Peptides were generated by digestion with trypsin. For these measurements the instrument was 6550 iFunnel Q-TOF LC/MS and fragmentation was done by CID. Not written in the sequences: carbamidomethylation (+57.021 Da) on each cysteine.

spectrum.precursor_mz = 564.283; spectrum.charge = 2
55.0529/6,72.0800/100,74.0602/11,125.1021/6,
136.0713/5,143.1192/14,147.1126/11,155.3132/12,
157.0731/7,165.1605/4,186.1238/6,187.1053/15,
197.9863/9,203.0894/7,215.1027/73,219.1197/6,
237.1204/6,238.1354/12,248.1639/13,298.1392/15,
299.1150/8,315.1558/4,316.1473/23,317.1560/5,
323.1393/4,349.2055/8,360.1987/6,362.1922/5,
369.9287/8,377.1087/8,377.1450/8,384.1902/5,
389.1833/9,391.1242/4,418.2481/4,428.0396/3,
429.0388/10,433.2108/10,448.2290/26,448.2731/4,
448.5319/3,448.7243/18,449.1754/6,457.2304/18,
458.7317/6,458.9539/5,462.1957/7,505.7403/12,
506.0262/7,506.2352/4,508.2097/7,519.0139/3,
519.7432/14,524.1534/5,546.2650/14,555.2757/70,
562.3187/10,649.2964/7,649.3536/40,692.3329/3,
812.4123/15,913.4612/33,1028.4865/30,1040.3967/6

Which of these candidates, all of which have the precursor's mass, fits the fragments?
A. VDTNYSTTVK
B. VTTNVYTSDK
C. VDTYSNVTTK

Answer: C
Totals of matched b and y ions: 8 for A, 2 for B and 12 for C.

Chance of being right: 0.99
Peak assignments: {"y1+": 147.11, "y2+": 248.16, "y3+": 349.21, "y4+": 448.27, "y5+": 562.32, "y6+": 649.35, "y7+": 812.41, "y8+": 913.46, "y8++": 457.23, "y9+": 1028.49, "b2+": 215.10, "b3+": 316.15, "y8-H2O++": 448.23, "y8-NH3++": 448.72, "y9-H2O++": 505.74, "y9-NH3++": 506.24, "b3-H2O+": 298.14, "a2+": 187.11, "parent-H2O++": 555.28, "V immonium": 72.08, "T immonium": 74.06}